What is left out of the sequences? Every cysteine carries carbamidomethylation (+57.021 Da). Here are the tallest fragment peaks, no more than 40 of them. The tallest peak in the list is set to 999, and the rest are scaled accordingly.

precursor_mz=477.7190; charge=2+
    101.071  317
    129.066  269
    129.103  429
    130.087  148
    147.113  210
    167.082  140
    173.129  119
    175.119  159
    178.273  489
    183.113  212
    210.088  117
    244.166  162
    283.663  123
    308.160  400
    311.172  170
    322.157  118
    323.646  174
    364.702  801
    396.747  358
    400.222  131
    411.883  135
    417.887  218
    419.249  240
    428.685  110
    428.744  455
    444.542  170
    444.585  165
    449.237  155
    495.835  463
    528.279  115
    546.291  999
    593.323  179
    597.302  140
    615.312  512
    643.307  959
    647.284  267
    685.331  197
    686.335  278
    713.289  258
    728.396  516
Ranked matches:
1. GALS[Phospho]PSGSAK - 0.99
Elemental formula: C36H64N11O17P; Monoisotopic mass: 953.4219 Da; Error: +1.6 ppm; Explained intensity: 47%; Bonds covered: 5 of 9; Neutral mass: 953.423 Da; Order taken from the database: G1-A2, S6-A9
Fragment ions: 101.071 -> a2+; 129.066 -> b2+; 129.103 -> y1-H2O+; 130.087 -> y1-NH3+; 147.113 -> y1+; 308.160 -> y7-H3PO4++; 311.172 -> b4-H3PO4+; 364.702 -> y8-H3PO4++; 400.222 -> y9-H3PO4++; 449.237 -> y5+; 528.279 -> y6-H2O+; 546.291 -> y6+; 615.312 -> y7-H3PO4+; 713.289 -> y7+; 728.396 -> y8-H3PO4+

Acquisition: Species listed for the study: Saccharomyces cerevisiae and Homo sapiens. Recorded for this sample: extract: phosphopeptides (Fe(III)-IMAC enrichment). Recorded on Orbitrap Fusion Lumos.